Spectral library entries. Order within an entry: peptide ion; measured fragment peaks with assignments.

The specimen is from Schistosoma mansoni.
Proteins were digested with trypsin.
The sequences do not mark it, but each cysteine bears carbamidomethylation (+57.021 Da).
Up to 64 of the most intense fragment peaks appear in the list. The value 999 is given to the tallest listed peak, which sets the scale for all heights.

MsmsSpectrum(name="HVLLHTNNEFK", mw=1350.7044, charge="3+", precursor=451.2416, peaks=[(102.055, 150, "E immonium"), (110.071, 999, "H immonium"), (120.081, 525, "F immonium"), (129.066, 124), (129.102, 370, "y1-H2O"), (130.086, 214, "y1-NH3"), (136.076, 153), (147.113, 204, "y1"), (149.023, 49), (158.092, 63), (164.118, 53), (169.061, 59), (173.129, 41), (175.119, 266), (185.165, 141, "VL-CO internal"), (186.087, 44), (187.144, 44), (196.144, 151), (197.129, 203), (201.123, 70), (209.093, 35), (209.139, 263, "a2"), (213.159, 41, "VL internal"), (216.098, 66, "TN internal"), (216.133, 50), (223.107, 40), (223.166, 38), (225.122, 36), (237.135, 192, "b2"), (244.093, 45, "NE internal"), (288.202, 36), (294.181, 110, "y2"), (304.161, 322), (322.188, 106), (332.208, 149, "b3-H2O"), (343.134, 45), (350.218, 119, "b3"), (419.188, 71), (427.301, 59), (463.302, 99, "b4"), (475.226, 54), (515.330, 45), (532.273, 53), (572.362, 40, "a5"), (581.293, 37), (584.316, 74), (588.311, 35), (600.360, 70, "b5"), (614.295, 43), (630.355, 38), (643.303, 59), (659.384, 44), (661.313, 135), (683.398, 36, "b6-H2O"), (689.357, 178), (693.345, 68), (715.336, 62), (752.356, 43, "y6"), (797.439, 43, "b7-H2O"), (804.415, 38), (815.450, 43, "b7"), (884.455, 63), (911.474, 54, "b8-H2O"), (929.492, 91, "b8")])
Chance of being right: 0.99

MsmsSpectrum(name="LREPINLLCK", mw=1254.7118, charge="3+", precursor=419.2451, peaks=[(87.054, 127, "N immonium"), (87.100, 65), (88.040, 19), (101.071, 69), (102.055, 57, "E immonium"), (110.072, 86), (120.081, 67), (129.102, 219, "y1-H2O"), (130.086, 130, "y1-NH3"), (131.118, 71), (133.043, 125, "C(cam) immonium"), (136.076, 63), (147.113, 162, "y1"), (149.023, 461), (155.118, 38), (167.034, 21), (167.081, 136), (175.119, 62), (183.113, 44), (183.149, 40), (199.181, 35), (200.139, 190, "IN-CO internal"), (225.645, 44), (228.134, 151, "IN internal"), (246.127, 36, "LC-CO internal"), (248.648, 48, "b4²⁺"), (253.166, 180, "b2-NH3"), (260.197, 46), (265.021, 23), (270.192, 165, "b2"), (271.122, 20), (272.106, 42), (274.122, 99, "LC internal"), (282.185, 19), (289.133, 73, "y2-H2O"), (290.117, 68, "y2-NH3"), (307.144, 700, "y2"), (341.218, 81, "INL internal"), (364.125, 35), (366.177, 26), (371.241, 99, "a3"), (383.204, 156, "REP internal"), (387.207, 38, "LLC internal"), (399.235, 602, "b3"), (400.067, 44), (411.200, 45), (417.248, 23), (468.295, 24, "a4"), (495.305, 23), (496.288, 999, "b4"), (513.314, 89), (533.312, 202, "y4"), (543.297, 23), (581.379, 494, "a5"), (609.373, 290, "b5"), (610.326, 20), (630.329, 244, "y5-NH3"), (647.354, 328, "y5"), (680.356, 18), (695.421, 26, "a6"), (697.480, 18), (723.416, 364, "b6"), (819.468, 20, "b7-NH3"), (828.697, 18)])
Chance of being right: 0.99

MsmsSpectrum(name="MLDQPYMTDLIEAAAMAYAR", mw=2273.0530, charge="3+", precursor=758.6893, peaks=[(159.091, 43), (162.758, 38), (171.311, 37), (175.119, 67, "y1"), (211.286, 39), (217.137, 45, "a2"), (228.897, 45), (230.059, 39), (245.133, 93, "b2"), (262.644, 42), (285.022, 42), (300.182, 47), (303.499, 48), (330.175, 48), (331.026, 68), (345.983, 54), (395.150, 53), (395.174, 263), (395.211, 135), (409.221, 86, "y3"), (448.920, 63), (477.805, 60), (480.258, 123, "y4"), (522.654, 61), (567.898, 63), (611.301, 283, "y5"), (682.335, 457, "y6"), (752.388, 74), (753.374, 439, "y7"), (824.410, 464, "y8"), (937.432, 147), (953.451, 763, "y9"), (1095.443, 117, "b9"), (1096.462, 94), (1306.451, 94), (1580.572, 289), (1580.825, 999), (2284.395, 144)])
Chance of being right: 0.99

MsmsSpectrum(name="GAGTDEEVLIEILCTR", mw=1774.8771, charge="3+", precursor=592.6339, peaks=[(125.070, 49), (129.066, 82, "b2"), (129.102, 532), (136.076, 69), (141.066, 39, "GT-H2O internal"), (159.076, 45, "GT internal"), (175.119, 191, "y1"), (197.129, 53), (199.180, 78), (201.124, 56), (215.139, 89, "IE-CO internal"), (228.134, 47), (239.095, 39), (240.134, 74), (243.134, 107, "IE internal"), (245.077, 41, "DE internal"), (256.145, 66), (259.141, 40, "y2-NH3"), (262.119, 48), (276.167, 88, "y2"), (284.139, 145), (285.010, 102), (287.175, 131), (288.203, 319), (299.062, 47), (315.182, 69), (317.176, 71), (355.070, 205), (356.192, 41), (373.220, 58), (374.119, 64, "DEE internal"), (419.170, 75, "y3-NH3"), (436.197, 504, "y3"), (450.239, 217), (501.278, 40), (513.195, 38, "b6-H2O"), (532.256, 38, "y4-NH3"), (549.281, 606, "y4"), (550.293, 120), (600.345, 111), (601.273, 44), (608.321, 93), (629.266, 57), (636.316, 49), (642.236, 94, "b7-H2O"), (660.248, 84, "b7"), (662.365, 823, "y5"), (713.432, 43), (741.305, 111, "b8-H2O"), (742.355, 147), (759.314, 158, "b8"), (770.452, 529), (773.397, 112, "y6-H2O"), (791.408, 999, "y6"), (854.388, 122, "b9-H2O"), (872.398, 146, "b9"), (873.520, 339), (898.546, 221), (904.491, 378, "y7"), (1001.614, 38), (1017.574, 186, "y8"), (1129.669, 53), (1569.031, 163), (1569.264, 59)])
Chance of being right: 0.99